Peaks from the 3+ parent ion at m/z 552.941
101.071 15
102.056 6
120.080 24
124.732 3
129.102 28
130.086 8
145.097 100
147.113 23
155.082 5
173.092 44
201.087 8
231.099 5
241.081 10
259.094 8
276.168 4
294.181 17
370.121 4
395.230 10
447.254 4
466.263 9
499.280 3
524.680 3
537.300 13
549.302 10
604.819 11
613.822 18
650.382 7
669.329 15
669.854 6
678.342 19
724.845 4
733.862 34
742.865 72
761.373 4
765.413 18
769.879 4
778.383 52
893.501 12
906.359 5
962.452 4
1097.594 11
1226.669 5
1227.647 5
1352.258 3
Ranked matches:
1. TAEEEGFKDIAATFK (prob. 99%)
Chemical formula: C74H113N17O26
Theoretical neutral mass: 1655.8043 Da
Matched intensity: 90%
Bond coverage: 13 of 14
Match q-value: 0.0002
Protein match: Rubrerythrin family protein (CPZ25_011190, A0A4P9C8N2)
Observed mass: 1655.801 Da
Fragment matches: 102.056 imm(E) | 120.080 imm(F) | 129.102 y1-H2O+ | 130.086 y1-NH3+ | 145.097 a2+ | 147.113 y1+ | 155.082 b2-H2O+ | 173.092 b2+ | 201.087 internal AE | 241.081 internal EE-H2O | 259.094 internal EE | 276.168 y2-H2O+ | 294.181 y2+ | 395.230 y3+ | 447.254 y8++ | 466.263 y4+ | 537.300 y5+ | 549.302 y10++ | 604.819 y11-H2O++ | 613.822 y11++ | 650.382 y6+ | 669.329 y12-H2O++ | 678.342 y12++ | 733.862 y13-H2O++ | 742.865 y13++ | 765.413 y7+ | 769.879 y14-NH3++ | 778.383 y14++ | 893.501 y8+ | 1097.594 y10+

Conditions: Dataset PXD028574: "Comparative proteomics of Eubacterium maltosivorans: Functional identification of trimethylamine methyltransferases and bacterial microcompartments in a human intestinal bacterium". The sample was prepared from Eubacterium maltosivorans. Experimental condition: material: cells; medium: basal medium with 2.5 g/L peptone and 2.5 g/L yeast extract; time: late exponential phase. Enzyme used for proteolysis: trypsin. Recorded with HCD fragmentation (instrument: Orbitrap Exploris 480).